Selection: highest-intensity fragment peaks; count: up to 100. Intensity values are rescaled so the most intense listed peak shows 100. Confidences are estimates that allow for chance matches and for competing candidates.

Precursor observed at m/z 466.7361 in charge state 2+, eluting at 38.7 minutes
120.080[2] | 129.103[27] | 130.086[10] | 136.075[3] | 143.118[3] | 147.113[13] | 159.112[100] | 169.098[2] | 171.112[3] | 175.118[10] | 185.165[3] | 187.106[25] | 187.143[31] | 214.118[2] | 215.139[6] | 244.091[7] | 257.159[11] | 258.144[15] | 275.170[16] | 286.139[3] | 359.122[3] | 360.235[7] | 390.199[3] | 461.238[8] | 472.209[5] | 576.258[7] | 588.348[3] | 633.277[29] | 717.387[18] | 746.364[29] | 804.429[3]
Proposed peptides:
1) SVLGDADQK	firm
PTMs: none
Molecular formula: C38H65N11O16
Theoretical neutral mass: 931.4611 Da
Matched intensity: 76%
Bonds covered: 7 of 8
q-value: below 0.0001
Protein: Alanine--tRNA ligase, cytoplasmic (Aars1, P50475)
Order not fixed by the main ion series: S1-V2
Fragment annotation:
- 159.11: a2
- 746.36: y7
- 633.28: y6
- 129.10: y1-H2O
- 187.11: b2
- 275.17: y2
- 258.14: y2-NH3
- 147.11: y1
- 257.16: y2-H2O
- 130.09: y1-NH3
- 461.24: y4
- 244.09: int. DQ
- 576.26: y5
- 390.20: y3
- 171.11: int. LG
- 143.12: int. LG-CO
- 286.14: int. LGD
- 169.10: b2-H2O

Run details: The sample was taken from Rattus norvegicus. For digestion, trypsin was used. The data come from Q Exactive.